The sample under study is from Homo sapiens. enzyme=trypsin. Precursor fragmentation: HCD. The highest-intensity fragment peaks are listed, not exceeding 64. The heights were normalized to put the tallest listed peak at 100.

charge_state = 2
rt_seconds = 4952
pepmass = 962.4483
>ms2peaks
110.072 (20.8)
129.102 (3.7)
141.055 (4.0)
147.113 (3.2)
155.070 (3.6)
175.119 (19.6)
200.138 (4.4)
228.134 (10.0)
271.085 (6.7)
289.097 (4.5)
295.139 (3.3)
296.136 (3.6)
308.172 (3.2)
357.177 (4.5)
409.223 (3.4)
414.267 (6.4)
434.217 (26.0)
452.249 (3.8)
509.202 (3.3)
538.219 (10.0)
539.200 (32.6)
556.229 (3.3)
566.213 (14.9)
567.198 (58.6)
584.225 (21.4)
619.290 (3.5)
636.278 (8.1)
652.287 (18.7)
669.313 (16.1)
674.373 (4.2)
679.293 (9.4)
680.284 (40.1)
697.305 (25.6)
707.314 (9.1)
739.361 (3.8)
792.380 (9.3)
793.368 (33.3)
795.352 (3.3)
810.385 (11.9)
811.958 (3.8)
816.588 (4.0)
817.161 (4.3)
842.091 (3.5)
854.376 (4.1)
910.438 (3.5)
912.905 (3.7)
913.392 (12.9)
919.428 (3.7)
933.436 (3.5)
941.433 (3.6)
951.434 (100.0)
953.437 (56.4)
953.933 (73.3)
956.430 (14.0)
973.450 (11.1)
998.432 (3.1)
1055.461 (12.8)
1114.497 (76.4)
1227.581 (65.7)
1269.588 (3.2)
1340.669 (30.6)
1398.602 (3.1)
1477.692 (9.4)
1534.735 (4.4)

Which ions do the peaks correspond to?
110.07,imm H
175.12,y1
271.09,b2-H2O
289.10,b2
296.14,int. TGH
308.17,int. GHI
434.22,y3
556.23,a5
566.21,b5-H2O
567.20,b5-NH3
584.23,b5
636.28,y5
669.31,a6
679.29,b6-H2O
680.28,b6-NH3
697.31,b6
707.31,y6
739.36,y12^2+
792.38,b7-H2O
793.37,b7-NH3
810.39,b7
854.38,y7
933.44,y8-H2O
951.43,y8
953.44,precursor-H2O^2+
953.93,precursor-NH3^2+
956.43,b8-NH3
973.45,b8
1114.50,y9
1227.58,y10
1340.67,y11
1534.74,y13

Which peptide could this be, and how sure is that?
QC(cam)TGHIIYPFASDC(cam)VR
Confidence in the match: high, 99%

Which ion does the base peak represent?
What appears at m/z 951.434 is y8, namely the last 8 residues (PFASDCVR), charge 1+.

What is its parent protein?
Protein PROCA1 (PROCA1, Q8NCQ7), residues 73 to 88.

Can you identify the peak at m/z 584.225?
m/z 584.225: b5, the first 5 residues (QCTGH), charge 1+.

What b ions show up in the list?
b2, b5, b6, b7 and b8.